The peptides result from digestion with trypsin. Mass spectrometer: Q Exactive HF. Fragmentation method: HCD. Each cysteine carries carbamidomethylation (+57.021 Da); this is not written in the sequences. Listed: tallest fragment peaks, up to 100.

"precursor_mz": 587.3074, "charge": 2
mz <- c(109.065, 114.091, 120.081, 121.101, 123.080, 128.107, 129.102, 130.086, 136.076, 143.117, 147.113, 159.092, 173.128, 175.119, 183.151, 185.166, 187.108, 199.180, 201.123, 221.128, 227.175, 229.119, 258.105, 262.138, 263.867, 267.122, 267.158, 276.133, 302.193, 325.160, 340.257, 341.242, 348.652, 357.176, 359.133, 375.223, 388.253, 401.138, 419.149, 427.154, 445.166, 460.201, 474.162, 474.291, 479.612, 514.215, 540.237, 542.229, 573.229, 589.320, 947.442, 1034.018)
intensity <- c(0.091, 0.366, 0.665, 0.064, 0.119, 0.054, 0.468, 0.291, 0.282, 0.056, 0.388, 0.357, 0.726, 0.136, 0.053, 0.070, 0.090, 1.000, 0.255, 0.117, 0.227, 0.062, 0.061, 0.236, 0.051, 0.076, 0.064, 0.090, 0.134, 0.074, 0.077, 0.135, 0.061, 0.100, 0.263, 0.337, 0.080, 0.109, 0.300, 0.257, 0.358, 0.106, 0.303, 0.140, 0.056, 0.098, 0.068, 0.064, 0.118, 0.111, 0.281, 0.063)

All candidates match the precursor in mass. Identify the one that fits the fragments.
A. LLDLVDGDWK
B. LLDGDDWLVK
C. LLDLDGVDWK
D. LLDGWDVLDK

Pick D, LLDGWDVLDK.

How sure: 90%
Peak identities:
mz,ion
199.18,a2
129.10,y1-18
147.11,y1
159.09,imm(W)
375.22,y3
474.16,DGWD internal
130.09,y1-17
947.44,y8
359.13,DGW internal
262.14,y2
227.18,b2
474.29,y4
589.32,y5